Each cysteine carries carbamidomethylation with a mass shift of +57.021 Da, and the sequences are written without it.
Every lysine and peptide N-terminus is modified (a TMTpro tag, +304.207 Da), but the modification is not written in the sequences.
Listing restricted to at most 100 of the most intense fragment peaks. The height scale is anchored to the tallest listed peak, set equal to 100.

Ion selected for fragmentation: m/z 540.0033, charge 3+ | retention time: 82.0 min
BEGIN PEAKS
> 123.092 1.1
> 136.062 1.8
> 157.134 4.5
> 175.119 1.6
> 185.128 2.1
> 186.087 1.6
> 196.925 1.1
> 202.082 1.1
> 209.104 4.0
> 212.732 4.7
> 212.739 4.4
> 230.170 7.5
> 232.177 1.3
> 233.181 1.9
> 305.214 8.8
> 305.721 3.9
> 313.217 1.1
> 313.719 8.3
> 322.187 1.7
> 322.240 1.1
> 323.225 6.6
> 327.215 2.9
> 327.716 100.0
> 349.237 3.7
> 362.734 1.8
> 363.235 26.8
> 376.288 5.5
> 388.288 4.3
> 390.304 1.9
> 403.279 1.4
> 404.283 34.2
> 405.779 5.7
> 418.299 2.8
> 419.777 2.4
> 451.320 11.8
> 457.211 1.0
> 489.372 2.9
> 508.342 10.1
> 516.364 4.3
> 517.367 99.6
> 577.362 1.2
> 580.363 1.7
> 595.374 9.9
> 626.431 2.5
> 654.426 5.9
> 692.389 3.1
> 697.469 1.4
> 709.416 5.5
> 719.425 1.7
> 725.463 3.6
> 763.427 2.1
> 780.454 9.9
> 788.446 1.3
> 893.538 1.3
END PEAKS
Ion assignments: 451.320: y1 +K, 508.342: y2 +G, 595.374: y3 +S, 709.416: y4 +N, 780.454: y5 +A, 893.538: y6 +I, 404.283: b1 +V, 517.367: b2 +I, 654.426: b3 +H, 327.716: b3 2+, 725.463: b4 +A, 363.235: b4 2+, 419.777: b5 2+ +I, 577.362: y3-H2O, 692.389: y4-NH3, 763.427: y5-NH3, 376.288: a1, 489.372: a2, 626.431: a3, 697.469: a4, 157.134: internal-AI-CO, 185.128: internal-AI, 186.087: internal-AN, 202.082: internal-NS, 209.104: internal-HA, 322.187: internal-IHA, 305.214: cleaved tag
Sequences that fit:
1. VIHAIANSGK | 0.99
Mods: only the fixed ones
Mass error: +1.3 ppm
Share of listed intensity explained: 82%
Backbone bonds with an ion: 9 of 9
Source protein: Poly(A)-specific ribonuclease PARN (Parn, Q8VDG3)
Neutral mass: 1616.988 Da

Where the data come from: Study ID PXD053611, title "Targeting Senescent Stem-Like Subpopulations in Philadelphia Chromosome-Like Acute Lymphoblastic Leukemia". Sample source (organism): Mus musculus. Conditions of this sample: run type: fraction series; material: leukemia cells from xenograft; health: CRLF2-rearranged Ph-like B-cell acute lymphoblastic leukemia; treatment: ruxolitinib in vivo; extract: TiO2 phosphopeptide enrichment; mixed channels: ruxolitinib 0, 3, 7, 28, 56 days in two xenograft models; fraction: 16. Proteolysis was carried out with trypsin. MS/MS on Q Exactive HF, fragmentation by HCD.